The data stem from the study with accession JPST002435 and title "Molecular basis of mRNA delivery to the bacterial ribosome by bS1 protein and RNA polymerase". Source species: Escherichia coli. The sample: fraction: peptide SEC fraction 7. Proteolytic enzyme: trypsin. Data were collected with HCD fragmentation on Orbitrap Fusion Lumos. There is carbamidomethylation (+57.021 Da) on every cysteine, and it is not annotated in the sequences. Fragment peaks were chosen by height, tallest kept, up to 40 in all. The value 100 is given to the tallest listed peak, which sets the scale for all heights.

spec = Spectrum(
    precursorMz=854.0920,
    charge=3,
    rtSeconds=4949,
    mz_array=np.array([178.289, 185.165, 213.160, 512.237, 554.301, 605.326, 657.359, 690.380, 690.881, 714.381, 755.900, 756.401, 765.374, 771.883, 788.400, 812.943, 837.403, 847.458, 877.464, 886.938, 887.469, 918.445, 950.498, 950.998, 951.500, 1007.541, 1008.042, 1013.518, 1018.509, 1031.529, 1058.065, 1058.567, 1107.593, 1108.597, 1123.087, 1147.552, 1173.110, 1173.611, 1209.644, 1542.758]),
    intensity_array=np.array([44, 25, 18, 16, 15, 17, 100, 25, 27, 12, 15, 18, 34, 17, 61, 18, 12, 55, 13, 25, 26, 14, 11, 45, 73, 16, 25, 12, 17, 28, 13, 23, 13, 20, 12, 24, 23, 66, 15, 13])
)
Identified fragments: no assignments
Candidate: no confident match
Precursor neutral mass: 2559.254 Da